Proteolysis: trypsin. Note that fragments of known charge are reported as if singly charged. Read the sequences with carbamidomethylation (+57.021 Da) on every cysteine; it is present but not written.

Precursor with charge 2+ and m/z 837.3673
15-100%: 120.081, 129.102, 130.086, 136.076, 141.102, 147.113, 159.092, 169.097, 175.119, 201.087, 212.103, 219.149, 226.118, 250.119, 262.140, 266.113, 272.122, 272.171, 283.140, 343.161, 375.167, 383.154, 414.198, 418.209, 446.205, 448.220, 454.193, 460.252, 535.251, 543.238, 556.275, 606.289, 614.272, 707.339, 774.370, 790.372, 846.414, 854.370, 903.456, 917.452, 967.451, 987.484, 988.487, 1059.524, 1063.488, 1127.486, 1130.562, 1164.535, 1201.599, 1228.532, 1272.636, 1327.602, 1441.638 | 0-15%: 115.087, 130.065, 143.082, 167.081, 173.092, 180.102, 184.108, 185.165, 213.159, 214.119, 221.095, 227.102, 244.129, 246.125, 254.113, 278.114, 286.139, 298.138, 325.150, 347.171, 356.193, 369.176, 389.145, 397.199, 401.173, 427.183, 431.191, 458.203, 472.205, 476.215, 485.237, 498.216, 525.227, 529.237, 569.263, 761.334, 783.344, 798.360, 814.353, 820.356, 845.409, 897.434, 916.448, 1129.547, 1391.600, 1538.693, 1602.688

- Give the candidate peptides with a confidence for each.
  APNYTCLM[Oxidation]TASWDK 99%

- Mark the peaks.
  141.102 (a2) | 262.140 (y2) | 535.251 (y4) | 1164.535 (y10-CH4SO) | 147.113 (y1) | 169.097 (b2) | 375.167 (int(PNY)) | 129.102 (y1-H2O) | 1063.488 (y9-CH4SO) | 418.209 (a4) | 136.076 (imm(Y)) | 790.372 (y7-CH4SO) | 283.140 (b3) | 448.220 (y3) | 707.339 (y6) | 1228.532 (y10) | 606.289 (y5) | 159.092 (imm(W)) | 130.086 (y1-NH3) | 1327.602 (y11-CH4SO) | 1127.486 (y9) | 266.113 (b3-NH3) | 903.456 (y8-CH4SO) | 854.370 (y7) | 1441.638 (y12-CH4SO) | 446.205 (b4) | 967.451 (y8) | 431.191 (y3-NH3) | 529.237 (b5-H2O) | 1391.600 (y11) | 389.145 (int(SWD)) | 476.215 (int(PNYT)) | 1602.688 (y13) | 1538.693 (y13-CH4SO) | 244.129 (y2-H2O)

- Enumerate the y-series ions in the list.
  y1, y2, y3, y4, y5, y6, y7, y8, y9, y10, y11 and y13.